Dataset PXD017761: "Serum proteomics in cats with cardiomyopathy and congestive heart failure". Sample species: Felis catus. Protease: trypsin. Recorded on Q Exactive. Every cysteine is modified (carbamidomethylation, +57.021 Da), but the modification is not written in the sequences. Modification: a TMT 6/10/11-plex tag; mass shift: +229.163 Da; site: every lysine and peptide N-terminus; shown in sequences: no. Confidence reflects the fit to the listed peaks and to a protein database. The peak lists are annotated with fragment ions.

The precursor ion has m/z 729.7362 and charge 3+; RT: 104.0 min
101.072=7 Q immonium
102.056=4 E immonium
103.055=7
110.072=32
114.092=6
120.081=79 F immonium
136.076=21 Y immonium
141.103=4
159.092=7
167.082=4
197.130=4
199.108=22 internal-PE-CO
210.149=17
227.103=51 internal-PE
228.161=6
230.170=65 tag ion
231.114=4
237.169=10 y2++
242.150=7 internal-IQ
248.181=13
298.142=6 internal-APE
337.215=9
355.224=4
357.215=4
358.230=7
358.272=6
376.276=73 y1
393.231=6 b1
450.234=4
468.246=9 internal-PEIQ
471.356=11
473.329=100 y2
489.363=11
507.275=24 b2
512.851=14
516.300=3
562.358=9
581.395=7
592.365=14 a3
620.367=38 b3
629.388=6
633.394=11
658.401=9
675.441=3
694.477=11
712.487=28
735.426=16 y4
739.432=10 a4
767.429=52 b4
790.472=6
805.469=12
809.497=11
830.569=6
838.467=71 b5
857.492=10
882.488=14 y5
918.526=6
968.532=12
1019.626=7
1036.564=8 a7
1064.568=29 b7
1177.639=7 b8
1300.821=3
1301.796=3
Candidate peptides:
* YNLFAPEIQFDFPK [confident]
Modifications: only the fixed ones; Chemical formula: C101[13C]8H157N19[15N]2O26; Calculated monoisotopic mass: 2186.1818 Da; Precursor error: +2.3 ppm; Cleavages seen: 11 of 13; From protein: CN hydrolase domain-containing protein (VNN1, A0ABI7XBF9); Residues: 217-230; Order taken from the database: P6-E7, D11-F12